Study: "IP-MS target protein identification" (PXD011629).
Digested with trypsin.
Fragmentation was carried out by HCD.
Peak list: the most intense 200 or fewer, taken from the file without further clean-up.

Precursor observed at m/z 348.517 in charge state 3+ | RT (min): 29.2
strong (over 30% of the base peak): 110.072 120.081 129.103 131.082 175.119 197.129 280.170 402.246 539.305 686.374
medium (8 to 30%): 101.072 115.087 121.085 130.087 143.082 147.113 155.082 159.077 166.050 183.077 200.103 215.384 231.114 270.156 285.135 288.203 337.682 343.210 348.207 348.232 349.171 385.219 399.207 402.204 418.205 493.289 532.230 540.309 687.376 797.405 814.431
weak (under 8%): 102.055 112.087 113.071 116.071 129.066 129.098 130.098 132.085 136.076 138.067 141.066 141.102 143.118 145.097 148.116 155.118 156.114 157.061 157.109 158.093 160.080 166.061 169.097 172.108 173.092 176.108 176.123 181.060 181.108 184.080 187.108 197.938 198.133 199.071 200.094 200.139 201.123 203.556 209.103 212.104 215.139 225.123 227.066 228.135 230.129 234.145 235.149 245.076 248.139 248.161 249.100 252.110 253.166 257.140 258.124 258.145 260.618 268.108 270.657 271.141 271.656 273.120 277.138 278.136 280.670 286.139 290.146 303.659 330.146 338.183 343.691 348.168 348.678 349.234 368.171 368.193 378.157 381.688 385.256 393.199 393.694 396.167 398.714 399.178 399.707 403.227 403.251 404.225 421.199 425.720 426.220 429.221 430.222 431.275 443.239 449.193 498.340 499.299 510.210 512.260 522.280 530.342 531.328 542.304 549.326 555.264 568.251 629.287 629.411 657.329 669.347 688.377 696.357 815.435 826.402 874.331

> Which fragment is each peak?
mz,ion
175.12,y1
288.20,y2
402.25,y3
539.31,y4
270.16,y4^2+
686.37,y5
343.69,y5^2+
814.43,y6
443.24,y7^2+
159.08,b2
157.11,y1-18
158.09,y1-17
385.22,y3-17
522.28,y4-17
669.35,y5-17
797.41,y6-17
399.21,y6-17^2+
141.07,b2-18
212.10,b3-18
131.08,a2
115.09,int AA-28
143.08,int AA
172.11,int AQ-28
200.10,int AQ
200.14,int NL-28
228.14,int NL
252.11,int HN
257.14,int FH-28
271.14,int AAQ
285.14,int FH
399.18,int FHN
512.26,int FHNL
101.07,Imm-Q
110.07,Imm-H
112.09,Imm-R-17
120.08,Imm-F
132.09,a2 isotope
160.08,b2 isotope
176.12,y1 isotope
258.15,int FH-28 isotope
270.66,y4^2+ isotope
286.14,int FH isotope
399.71,y6-17^2+ isotope
403.25,y3 isotope
540.31,y4 isotope
687.38,y5 isotope
688.38,y5 2nd isotope
815.44,y6 isotope

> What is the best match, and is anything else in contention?
SAAQFHNLR
Estimated confidence: 0.99

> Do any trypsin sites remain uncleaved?
No missed cleavages.

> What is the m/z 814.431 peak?
The signal at m/z 814.431 corresponds to y6, namely the last 6 residues (QFHNLR), charge 1+.